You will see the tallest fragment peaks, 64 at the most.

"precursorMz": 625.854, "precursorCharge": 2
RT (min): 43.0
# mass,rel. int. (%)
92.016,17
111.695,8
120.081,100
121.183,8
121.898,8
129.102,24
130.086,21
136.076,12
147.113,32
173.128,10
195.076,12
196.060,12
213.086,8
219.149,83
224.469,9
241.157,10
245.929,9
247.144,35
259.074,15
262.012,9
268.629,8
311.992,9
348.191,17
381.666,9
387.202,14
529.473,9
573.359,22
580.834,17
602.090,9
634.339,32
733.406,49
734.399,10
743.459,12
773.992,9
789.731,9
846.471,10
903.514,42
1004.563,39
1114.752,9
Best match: VFTGIVSDTIAK
Reliability: 90%
PTMs: none
Chemical formula: C57H95N13O18
Calculated mass: 1249.6918 Da
Matched intensity: 63%
Bonds covered: 5 of 11
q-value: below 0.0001
Species: Diaphorina citri
Precursor neutral mass: 1249.693 Da
Fragment annotation:
120.08	immonium F
219.15	a2
733.41	y7
903.51	y9
1004.56	y10
247.14	b2
147.11	y1
634.34	y6
129.10	y1-H2O
130.09	y1-NH3
348.19	b3
387.20	b4-H2O

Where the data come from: The sample was obtained from Diaphorina citri. Protease for the digest: trypsin. Mass spectrometer used: Q Exactive.